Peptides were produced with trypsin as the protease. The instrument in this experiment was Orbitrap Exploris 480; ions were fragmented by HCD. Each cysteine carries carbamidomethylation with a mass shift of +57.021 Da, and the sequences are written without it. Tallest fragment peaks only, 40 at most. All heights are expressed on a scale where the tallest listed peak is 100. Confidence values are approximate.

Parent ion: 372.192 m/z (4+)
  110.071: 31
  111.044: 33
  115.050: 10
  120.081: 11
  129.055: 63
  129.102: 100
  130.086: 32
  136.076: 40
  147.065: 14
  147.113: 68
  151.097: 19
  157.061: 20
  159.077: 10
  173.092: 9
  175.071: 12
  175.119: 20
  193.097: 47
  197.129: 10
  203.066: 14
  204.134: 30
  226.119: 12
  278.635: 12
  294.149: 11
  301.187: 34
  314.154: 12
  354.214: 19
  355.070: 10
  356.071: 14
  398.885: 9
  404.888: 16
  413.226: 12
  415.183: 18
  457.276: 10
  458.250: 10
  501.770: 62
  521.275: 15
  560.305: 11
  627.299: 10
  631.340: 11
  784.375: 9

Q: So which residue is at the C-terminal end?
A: Lysine [K].

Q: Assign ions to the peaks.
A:
147.113	y1
204.134	y2
301.187	y3
151.097	y3++
404.888	y10+++
203.066	b2
415.183	b7++
129.102	y1-H2O
130.086	y1-NH3
175.071	a2
110.071	imm H
120.081	imm F

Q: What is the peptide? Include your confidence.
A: SDAHRFDIDKPGK - high, 99%

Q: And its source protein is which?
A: Molybdopterin-guanine dinucleotide biosynthesis protein B (mobB, A0A857DJ05), residues 41 to 53.

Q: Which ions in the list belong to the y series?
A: y1, y2, y3 and y10.

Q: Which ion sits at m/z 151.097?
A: m/z 151.097 is assigned as y3++, that is, the last 3 residues (PGK), charge 2+.